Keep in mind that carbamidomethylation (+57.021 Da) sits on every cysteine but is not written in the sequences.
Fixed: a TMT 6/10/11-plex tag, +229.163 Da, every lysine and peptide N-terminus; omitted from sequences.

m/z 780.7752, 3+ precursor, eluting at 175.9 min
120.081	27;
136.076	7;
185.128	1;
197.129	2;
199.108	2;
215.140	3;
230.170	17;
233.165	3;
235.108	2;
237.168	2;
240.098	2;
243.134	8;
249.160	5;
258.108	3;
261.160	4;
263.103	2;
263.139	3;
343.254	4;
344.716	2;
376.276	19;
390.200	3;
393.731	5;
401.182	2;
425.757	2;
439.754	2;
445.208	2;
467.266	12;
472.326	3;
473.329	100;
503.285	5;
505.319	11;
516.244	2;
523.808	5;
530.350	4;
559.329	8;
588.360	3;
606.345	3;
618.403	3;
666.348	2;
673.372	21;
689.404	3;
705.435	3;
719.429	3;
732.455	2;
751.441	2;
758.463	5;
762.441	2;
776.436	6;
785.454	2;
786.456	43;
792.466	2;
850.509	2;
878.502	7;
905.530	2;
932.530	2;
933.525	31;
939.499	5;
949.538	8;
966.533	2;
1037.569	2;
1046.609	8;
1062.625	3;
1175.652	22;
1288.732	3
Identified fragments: 376.276 y1 +K, 473.329 y2 +P, 237.168 y2^2, 588.360 y3 +D, 689.404 y4 +T, 776.436 y5 +S, 939.499 y6 +Y, 343.254 b1 +L, 559.329 b3 +TD, 673.372 b4 +N, 786.456 b5 +I, 933.525 b6 +F, 1046.609 b7 +L, 1175.652 b8 +E, 1288.732 b9 +I, 758.463 a5, 905.530 a6, 215.140 internal LE-CO, 233.165 internal IF-CO, 243.134 internal LE, 261.160 internal IF, 390.200 internal FLE, 503.285 internal IFLE, 120.081 imm. F, 136.076 imm. Y, 230.170 whole tag
Candidate: LTDNIFLEILYSTDPK
Estimated confidence: near certain, 99%
Molecular formula: C103[13C]8H176N20[15N]2O32; Precursor error: +0.3 ppm; Matched intensity: 75%; Backbone bonds with an ion: 14 of 15; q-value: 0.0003; Source protein: Deoxynucleoside triphosphate triphosphohydrolase SAMHD1 (SAMHD1, Q9Y3Z3); Neutral mass: 2339.304 Da; Residues whose order the peaks leave open: T2-D3

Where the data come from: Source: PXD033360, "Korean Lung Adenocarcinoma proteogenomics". The sample was obtained from Homo sapiens. Sample conditions: material: lung tissue; clinical group: never-smoker lung adenocarcinoma without EGFR or ALK alteration; extract: tryptic peptides, high-pH reversed-phase fraction, global proteome; fraction: 10. Proteolysis was carried out with trypsin. Acquired on Q Exactive with HCD.